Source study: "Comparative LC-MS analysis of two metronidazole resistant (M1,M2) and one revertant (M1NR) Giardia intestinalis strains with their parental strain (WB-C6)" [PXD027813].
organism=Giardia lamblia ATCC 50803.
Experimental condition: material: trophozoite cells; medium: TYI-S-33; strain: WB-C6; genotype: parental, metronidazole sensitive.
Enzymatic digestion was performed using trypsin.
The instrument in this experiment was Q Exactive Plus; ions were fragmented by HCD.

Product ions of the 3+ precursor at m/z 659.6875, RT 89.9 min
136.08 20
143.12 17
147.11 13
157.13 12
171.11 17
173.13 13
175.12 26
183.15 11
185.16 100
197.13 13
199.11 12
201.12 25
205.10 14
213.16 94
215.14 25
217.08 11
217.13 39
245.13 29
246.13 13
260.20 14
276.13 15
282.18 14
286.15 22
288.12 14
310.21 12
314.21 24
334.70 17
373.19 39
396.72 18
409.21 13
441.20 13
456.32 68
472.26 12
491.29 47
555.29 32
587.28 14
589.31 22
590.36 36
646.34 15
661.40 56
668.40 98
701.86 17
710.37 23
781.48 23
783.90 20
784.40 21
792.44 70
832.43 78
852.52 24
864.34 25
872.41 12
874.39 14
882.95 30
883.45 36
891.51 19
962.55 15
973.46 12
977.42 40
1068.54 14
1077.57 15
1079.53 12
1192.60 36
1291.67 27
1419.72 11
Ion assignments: 143.12 -> AV-CO internal, 171.11 -> AV internal, 173.13 -> VT-CO internal, 175.12 -> y1, 185.16 -> a2, 197.13 -> LT-H2O internal, 199.11 -> TP internal, 201.12 -> VT internal, 213.16 -> b2, 215.14 -> LT internal, 217.13 -> PF-CO internal, 245.13 -> PF internal, 276.13 -> FQ internal, 314.21 -> b3, 373.19 -> PFQ internal, 396.72 -> y7++, 472.26 -> PFQV internal, 491.29 -> y4, 555.29 -> y15+++, 587.28 -> PFQVD internal, 590.36 -> y5, 646.34 -> y12++, 661.40 -> y6, 701.86 -> y13-NH3++, 710.37 -> y13++, 783.90 -> y14++, 784.40 -> y14++ iso1, 792.44 -> y7, 832.43 -> y15++, 882.95 -> y16++, 883.45 -> b8-NH3, 891.51 -> y8, 962.55 -> y9, 1068.54 -> b10-H2O, 1077.57 -> y10, 1192.60 -> y11, 1291.67 -> y12, 1419.72 -> y13
Assignment: VLTPFQVDDAVMAVTSKR
Assignment confidence: 99%
Mods: none; Formula: C87H145N23O27S; Monoisotopic mass: 1976.0401 Da; Error: +0.3 ppm; Intensity explained: 67%; Bond coverage: 14 of 17; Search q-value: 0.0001; Protein match: ornithine carbamoyltransferase (GL50803_0010311, E2RTT6); Location: 258-275; Taxon: Giardia intestinalis; Precursor neutral mass: 1976.041 Da; Residues whose order the peaks leave open: V1-L2, T15-K17
Probable co-eluting peptide: TMDKDASDLFALPDPVLK/3 at m/z 659.34, with 147.11 -> y1, 260.20 -> y2, 456.32 -> y4, 668.40 -> y6, 781.48 -> y7, 852.52 -> y8